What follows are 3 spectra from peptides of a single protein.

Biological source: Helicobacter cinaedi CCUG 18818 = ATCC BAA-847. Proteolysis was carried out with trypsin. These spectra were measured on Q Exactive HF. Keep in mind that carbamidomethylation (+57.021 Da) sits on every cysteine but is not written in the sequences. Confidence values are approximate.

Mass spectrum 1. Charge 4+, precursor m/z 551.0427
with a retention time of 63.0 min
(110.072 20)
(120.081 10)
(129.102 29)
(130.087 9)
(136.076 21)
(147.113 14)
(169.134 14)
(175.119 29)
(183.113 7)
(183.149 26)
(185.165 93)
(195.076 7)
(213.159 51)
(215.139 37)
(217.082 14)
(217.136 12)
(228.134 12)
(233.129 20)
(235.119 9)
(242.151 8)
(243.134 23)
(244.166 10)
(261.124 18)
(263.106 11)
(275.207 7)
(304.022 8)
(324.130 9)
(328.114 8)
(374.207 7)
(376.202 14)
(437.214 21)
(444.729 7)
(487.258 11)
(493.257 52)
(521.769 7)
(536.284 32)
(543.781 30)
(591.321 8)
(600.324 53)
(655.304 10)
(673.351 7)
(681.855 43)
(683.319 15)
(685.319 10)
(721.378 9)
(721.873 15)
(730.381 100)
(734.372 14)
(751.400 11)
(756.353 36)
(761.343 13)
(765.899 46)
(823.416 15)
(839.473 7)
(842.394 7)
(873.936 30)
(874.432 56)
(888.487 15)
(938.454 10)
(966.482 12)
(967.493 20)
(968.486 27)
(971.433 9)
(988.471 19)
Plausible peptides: {"IVLETDAPYLTPHPHRGER": 0.99}
Assignments: 110.072 imm. H | 136.076 imm. Y | 175.119 y1 | 185.165 a2 | 213.159 b2 | 215.139 LT internal | 217.082 TD internal | 233.129 PY-CO internal | 235.119 PH internal | 243.134 LE internal | 261.124 PY internal | 374.207 PYL internal | 376.202 y6++ | 444.729 y7++ | 487.258 y12+++ | 493.257 y8++ | 543.781 y9++ | 591.321 y10-H2O++ | 600.324 y10++ | 681.855 y11++ | 721.378 y12-H2O++ | 721.873 y12-NH3++ | 730.381 y12++ | 734.372 y6-NH3 | 751.400 y6 | 765.899 y13++ | 823.416 y14++ | 873.936 y15++ | 874.432 y15++ M+1 | 938.454 y16++ | 967.493 y8-H2O | 968.486 y8-NH3
Probable co-eluting peptide: HADIVM[Oxidation]PITTSYER, charge 3, m/z 550.27; its peaks: 324.130 b3 | 437.214 b4 | 536.284 b5 | 655.304 y5 | 683.319 b6 | 756.353 y6

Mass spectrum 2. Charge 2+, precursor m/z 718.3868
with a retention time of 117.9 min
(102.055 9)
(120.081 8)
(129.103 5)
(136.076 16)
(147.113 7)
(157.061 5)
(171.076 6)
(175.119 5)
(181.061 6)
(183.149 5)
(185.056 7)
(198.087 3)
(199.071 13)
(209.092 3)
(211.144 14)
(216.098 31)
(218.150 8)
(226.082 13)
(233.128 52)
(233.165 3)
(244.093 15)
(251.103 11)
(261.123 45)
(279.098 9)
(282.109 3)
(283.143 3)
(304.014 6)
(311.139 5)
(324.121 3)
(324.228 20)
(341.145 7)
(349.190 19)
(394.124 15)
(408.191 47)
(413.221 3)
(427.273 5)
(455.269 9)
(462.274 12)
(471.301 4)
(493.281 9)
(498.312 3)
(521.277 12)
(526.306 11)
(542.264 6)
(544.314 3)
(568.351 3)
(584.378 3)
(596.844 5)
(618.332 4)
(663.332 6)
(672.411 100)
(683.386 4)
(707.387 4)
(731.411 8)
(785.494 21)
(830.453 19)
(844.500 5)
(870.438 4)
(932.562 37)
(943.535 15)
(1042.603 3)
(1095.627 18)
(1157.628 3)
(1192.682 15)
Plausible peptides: {"NEPYFIPLIMAK": 0.99}
Assignments: 102.055 imm. E | 120.081 imm. F | 129.103 y1-H2O | 136.076 imm. Y | 147.113 y1 | 183.149 IP-CO internal | 211.144 IP internal | 216.098 a2 | 218.150 y2 | 226.082 b2-H2O | 233.128 PY-CO internal | 244.093 b2 | 261.123 PY internal | 283.143 YF-CO internal | 311.139 YF internal | 324.121 b3-NH3 | 324.228 IPL internal | 341.145 b3 | 349.190 y3 | 408.191 PYF internal | 455.269 PLIM internal | 462.274 y4 | 521.277 PYFI internal | 526.306 PLIMA internal | 596.844 y10++ | 618.332 PYFIP internal | 672.411 y6 | 731.411 PYFIPL internal | 785.494 y7 | 932.562 y8 | 1095.627 y9 | 1192.682 y10

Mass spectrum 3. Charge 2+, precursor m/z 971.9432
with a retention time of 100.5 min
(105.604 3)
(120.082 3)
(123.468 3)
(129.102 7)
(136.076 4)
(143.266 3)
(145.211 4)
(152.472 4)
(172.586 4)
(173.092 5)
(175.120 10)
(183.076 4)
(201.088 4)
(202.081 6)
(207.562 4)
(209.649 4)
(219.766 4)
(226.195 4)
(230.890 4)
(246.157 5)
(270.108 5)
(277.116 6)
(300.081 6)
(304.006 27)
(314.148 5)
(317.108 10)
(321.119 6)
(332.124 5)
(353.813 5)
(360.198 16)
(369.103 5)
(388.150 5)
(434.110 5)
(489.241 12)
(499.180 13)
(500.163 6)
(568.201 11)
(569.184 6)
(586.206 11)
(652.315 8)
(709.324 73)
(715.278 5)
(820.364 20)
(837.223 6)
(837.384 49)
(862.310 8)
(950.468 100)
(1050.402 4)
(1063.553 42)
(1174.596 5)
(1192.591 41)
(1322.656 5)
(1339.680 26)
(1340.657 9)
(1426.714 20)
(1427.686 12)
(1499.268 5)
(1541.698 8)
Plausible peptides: {"EASNDSFEILQGYENAR": 0.99}
Assignments: 120.082 imm. F | 136.076 imm. Y | 173.092 a2 | 175.120 y1 | 183.076 b2-H2O | 201.088 b2 | 202.081 SN internal | 246.157 y2 | 270.108 b3-H2O | 277.116 FE internal | 317.108 SND internal | 360.198 y3 | 489.241 y4 | 499.180 b5-H2O | 500.163 b5-NH3 | 586.206 b6-H2O | 652.315 y5 | 709.324 y6 | 820.364 y7-NH3 | 837.384 y7 | 862.310 b8-H2O | 950.468 y8 | 1063.553 y9 | 1174.596 y10-H2O | 1192.591 y10 | 1322.656 y11-NH3 | 1339.680 y11 | 1426.714 y12 | 1541.698 y13

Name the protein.
Hydrolase, TatD family (HCBAA847_2206, A0AAI8MQB0).

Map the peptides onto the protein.
EASNDSFEILQGYENAR (140-156), IVLETDAPYLTPHPHRGER (203-221), NEPYFIPLIMAK (222-233).

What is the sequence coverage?
48 of its 263 residues (18%).